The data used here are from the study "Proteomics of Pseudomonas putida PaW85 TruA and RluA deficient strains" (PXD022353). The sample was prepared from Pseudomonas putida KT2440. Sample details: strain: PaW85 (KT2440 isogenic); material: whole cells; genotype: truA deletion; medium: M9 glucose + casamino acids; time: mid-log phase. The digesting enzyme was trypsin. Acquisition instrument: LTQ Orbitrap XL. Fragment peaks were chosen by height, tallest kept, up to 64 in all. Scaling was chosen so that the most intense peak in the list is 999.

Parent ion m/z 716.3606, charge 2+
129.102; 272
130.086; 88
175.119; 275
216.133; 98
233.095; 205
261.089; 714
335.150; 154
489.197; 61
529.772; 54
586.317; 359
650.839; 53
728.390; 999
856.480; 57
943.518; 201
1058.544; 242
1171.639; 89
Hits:
1) MEIDSKPEVLDR, probability 0.99
Molecular formula: C60H102N16O22S; Calculated monoisotopic mass: 1430.7075 Da; Error: -0.6 ppm; Share of listed intensity explained: 85%; Backbone bonds with an ion: 7 of 11; Protein match: Chaperone protein ClpB (clpB, Q88Q71); Organism: Pseudomonas putida
Annotation:
y1	175.119
y6	728.390
y7	856.480
y8	943.518
y9	1058.544
y9++	529.772
y10++	586.317
y11++	650.839
b2	261.089
b4	489.197
a2	233.095
int(SK)	216.133